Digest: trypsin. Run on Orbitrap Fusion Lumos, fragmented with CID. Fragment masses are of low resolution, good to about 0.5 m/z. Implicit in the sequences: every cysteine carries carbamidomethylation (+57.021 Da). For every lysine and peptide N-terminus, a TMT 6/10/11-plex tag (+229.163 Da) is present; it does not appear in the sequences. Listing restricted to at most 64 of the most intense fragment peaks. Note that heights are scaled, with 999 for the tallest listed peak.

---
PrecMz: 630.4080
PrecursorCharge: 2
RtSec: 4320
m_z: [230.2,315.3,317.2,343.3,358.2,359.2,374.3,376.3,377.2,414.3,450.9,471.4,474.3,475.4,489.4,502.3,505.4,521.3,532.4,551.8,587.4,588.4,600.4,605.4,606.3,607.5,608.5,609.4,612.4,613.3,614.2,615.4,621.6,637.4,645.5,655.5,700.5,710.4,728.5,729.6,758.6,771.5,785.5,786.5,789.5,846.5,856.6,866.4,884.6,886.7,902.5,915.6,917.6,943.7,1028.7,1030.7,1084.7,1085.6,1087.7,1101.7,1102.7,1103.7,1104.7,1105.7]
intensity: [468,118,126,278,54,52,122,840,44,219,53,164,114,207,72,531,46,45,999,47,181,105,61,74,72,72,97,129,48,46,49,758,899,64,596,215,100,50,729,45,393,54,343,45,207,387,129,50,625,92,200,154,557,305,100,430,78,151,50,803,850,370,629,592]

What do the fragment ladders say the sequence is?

At charge 2+, a precursor m/z of 630.4080 gives a neutral mass of 1258.801 Da.

y ions: C-terminus first, starting mass water plus a proton (19.018):
y1 376.3: +357.3 = K(+229.16)
y2 475.4: +99.1 = V
y3 532.4: +57.0 = G
y4 645.5: +113.1 = L/I
y5 758.6: +113.1 = L/I
y6 886.7: +128.1 = Q
y7 943.7: +57.0 = G
From the last y ion up to MH+: 316.1 = S with the terminal +229.16

The b series is read from the N-terminus and starts from a proton (1.007):
b1 317.2: +316.2 = S with the terminal +229.16
b2 374.3: +57.1 = G
b3 502.3: +128.0 = Q
b4 615.4: +113.1 = L/I
b5 728.5: +113.1 = L/I
b6 785.5: +57.0 = G
b7 884.6: +99.1 = V
Last b ion to MH+ minus water: 357.2 = K(+229.16)

The spectrum matches SGQLLGVK, whose calculated mass is 1258.801 Da. These steps cannot tell L from I.

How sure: 99%
Interpreted peaks: y1 = 376.3 | y2 = 475.4 | y3 = 532.4 | y4 = 645.5 | y5 = 758.6 | y6 = 886.7 | y7 = 943.7 | b1 = 317.2 | b2 = 374.3 | b3 = 502.3 | b4 = 615.4 | b5 = 728.5 | b6 = 785.5 | b7 = 884.6 | y1-H2O = 358.2 | b5-H2O = 710.4 | b7-H2O = 866.4 | a3 = 474.3 | a4 = 587.4 | a5 = 700.5 | a7 = 856.6 | prec-H2O++ = 621.6 | y1 isotope = 377.2 | b5 isotope = 729.6 | b6 isotope = 786.5